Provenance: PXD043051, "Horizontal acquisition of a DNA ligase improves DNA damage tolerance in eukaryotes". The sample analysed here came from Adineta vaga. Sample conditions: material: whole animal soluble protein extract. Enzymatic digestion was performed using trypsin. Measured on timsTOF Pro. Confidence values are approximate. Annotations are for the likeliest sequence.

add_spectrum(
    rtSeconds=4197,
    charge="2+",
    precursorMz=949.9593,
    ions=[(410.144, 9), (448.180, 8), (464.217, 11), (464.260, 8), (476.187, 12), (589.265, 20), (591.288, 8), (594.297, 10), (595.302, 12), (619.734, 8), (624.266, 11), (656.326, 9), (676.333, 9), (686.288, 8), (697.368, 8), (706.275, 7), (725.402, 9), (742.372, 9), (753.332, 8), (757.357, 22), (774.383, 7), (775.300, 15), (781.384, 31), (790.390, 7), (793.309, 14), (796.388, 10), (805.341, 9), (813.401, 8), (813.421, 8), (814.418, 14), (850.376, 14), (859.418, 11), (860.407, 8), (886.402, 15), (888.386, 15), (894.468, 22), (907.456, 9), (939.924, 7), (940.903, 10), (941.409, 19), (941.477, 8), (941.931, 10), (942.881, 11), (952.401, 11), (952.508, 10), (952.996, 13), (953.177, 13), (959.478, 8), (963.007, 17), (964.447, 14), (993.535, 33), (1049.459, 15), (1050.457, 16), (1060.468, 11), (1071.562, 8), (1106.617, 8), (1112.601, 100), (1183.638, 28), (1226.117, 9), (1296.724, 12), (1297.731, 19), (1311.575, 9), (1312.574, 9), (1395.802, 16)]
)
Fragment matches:
781.38	y7+
894.47	y8+
993.54	y9+
1106.62	y10+
476.19	b4+
793.31	b7+
775.30	b7-H2O+
888.39	b8-H2O+
Suggested sequence: ISDC[+57.0215]ESTIVITSDFGVR (strong, 90%)
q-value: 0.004 | Precursor neutral mass: 1897.904 Da | Residues whose order the peaks leave open: I1-C4, E5-T7, T11-R17